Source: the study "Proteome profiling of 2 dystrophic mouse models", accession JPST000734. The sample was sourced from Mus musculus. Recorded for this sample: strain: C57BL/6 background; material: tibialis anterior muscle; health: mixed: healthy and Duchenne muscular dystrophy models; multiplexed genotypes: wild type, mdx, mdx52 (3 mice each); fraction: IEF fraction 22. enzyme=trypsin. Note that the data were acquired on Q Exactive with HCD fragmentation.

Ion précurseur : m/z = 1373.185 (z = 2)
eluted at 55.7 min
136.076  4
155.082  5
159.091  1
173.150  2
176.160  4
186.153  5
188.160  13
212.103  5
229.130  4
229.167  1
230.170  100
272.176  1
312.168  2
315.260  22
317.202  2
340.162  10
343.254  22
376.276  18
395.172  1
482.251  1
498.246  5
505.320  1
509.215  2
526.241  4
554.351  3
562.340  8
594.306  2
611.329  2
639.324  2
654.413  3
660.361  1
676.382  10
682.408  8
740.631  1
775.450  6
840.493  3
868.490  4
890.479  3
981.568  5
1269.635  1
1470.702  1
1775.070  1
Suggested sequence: (tmt)-LPGGQWIYMSDNYTDVNGEK(tmt) (confidence 0.99)
PTMs: a TMT 6/10/11-plex tag on the N-terminus and a TMT 6/10/11-plex tag on K20 | Chemical formula: C117[13C]8H187N27[15N]2O38S | Theoretical neutral mass: 2744.3522 Da | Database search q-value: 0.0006 | Residues whose order the peaks leave open: P2-G4, Y8-M9, S10-T14
Peak labels: y1 = 376.276; y2 = 505.320; y3 = 562.340; y4 = 676.382; y5 = 775.450; y6 = 890.479; y11 = 1470.702; b1 = 343.254; b4 = 554.351; b5 = 682.408; b6 = 868.490; b7 = 981.568; a1 = 315.260; a5 = 654.413; a6 = 840.493; int PGG = 212.103; int PGGQ = 340.162; int PGGQW = 526.241; int PGGQWI = 639.324; imm(Y) = 136.076; imm(W) = 159.091; cleaved tag = 230.170